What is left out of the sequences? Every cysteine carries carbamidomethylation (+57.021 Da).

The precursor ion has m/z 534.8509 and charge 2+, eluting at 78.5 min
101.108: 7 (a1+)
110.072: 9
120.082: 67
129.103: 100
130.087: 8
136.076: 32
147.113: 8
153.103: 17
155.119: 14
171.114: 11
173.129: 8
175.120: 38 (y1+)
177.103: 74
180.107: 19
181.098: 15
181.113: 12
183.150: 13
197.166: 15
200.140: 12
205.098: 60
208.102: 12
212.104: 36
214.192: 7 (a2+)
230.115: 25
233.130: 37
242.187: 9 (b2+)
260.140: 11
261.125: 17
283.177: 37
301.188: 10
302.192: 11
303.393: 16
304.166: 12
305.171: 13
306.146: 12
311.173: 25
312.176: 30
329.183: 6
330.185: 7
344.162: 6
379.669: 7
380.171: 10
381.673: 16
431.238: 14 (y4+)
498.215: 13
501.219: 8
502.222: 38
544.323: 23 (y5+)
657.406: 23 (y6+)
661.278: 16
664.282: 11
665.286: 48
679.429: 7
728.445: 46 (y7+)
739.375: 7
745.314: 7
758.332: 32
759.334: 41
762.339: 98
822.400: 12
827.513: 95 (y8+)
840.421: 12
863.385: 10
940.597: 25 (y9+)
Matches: {"KIVALLAQGR": "99%"}
Molecular formula: C48H89N15O12; Calculated mass: 1067.6815 Da; Intensity explained: 19%; Bonds covered: 7 of 9; Protein: Electron transfer flavoprotein regulatory factor 1 homolog (osi, Q9VJG4); Species: Drosophila melanogaster

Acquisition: Biological source: Drosophila melanogaster. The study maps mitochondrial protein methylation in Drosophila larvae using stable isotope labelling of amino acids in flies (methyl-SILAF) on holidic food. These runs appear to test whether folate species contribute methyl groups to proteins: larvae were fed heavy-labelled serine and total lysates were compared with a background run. Protein digestion was performed with trypsin. Which fragmentation method? HCD.